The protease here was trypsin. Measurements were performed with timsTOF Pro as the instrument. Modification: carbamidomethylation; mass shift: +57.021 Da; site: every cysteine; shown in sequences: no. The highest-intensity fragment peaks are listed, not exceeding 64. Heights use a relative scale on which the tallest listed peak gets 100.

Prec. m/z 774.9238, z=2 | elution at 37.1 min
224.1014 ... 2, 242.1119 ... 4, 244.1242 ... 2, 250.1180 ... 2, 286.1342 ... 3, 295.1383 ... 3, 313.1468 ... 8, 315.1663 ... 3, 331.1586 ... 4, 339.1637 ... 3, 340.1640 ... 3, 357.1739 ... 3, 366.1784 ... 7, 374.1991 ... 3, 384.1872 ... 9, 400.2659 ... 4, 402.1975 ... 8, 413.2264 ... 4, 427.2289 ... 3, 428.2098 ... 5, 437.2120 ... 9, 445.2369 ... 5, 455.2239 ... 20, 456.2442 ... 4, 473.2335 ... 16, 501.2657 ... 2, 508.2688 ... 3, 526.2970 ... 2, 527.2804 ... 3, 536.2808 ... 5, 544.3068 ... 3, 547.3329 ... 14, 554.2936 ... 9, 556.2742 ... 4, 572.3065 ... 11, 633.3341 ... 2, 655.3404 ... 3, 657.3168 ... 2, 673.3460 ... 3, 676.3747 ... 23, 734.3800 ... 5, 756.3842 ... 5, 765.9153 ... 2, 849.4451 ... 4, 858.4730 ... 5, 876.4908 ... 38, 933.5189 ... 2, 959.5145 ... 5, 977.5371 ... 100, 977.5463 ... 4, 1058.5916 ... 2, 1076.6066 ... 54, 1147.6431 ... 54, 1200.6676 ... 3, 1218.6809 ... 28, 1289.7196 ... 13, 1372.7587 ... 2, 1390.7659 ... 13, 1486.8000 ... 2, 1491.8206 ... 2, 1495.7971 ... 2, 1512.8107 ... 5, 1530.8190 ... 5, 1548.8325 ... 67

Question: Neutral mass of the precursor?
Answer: Take the m/z, subtract 1.00728, multiply what remains by 2, and you get 1547.833 Da.

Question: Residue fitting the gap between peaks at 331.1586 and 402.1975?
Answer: The peaks are 71.0389 apart, matching alanine (A) with residue mass 71.0371.

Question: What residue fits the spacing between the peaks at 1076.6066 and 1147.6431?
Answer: With a residue mass of 71.0371, alanine (A) matches the gap of 71.0365.

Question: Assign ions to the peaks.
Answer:
ion	m/z
y8+	977.5371
precursor+	1548.8325
y10+	1147.6431
y9+	1076.6066
y7+	876.4908
y11+	1218.6809
y5+	676.3747
b6-H2O+	455.2239
b6+	473.2335
y4+	547.3329
y12+	1289.7196
y13+	1390.7659
b7+	572.3065
b7-H2O+	554.2936
b5-H2O+	384.1872
b5+	402.1975
b4-H2O+	313.1468
y7-H2O+	858.4730
a6+	445.2369
b9-H2O+	756.3842
b3-H2O+	242.1119
b4+	331.1586
y3+	400.2659
b8+	673.3460
a7+	544.3068
internal TAAA	315.1663
b8-H2O+	655.3404
y11-H2O+	1200.6676
a5+	374.1991
y14+	1491.8206
y9-H2O+	1058.5916
y13-H2O+	1372.7587
precursor-H2O++	765.9153

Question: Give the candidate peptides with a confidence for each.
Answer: GTTAAAVTTVEFRPK (confident, 99%)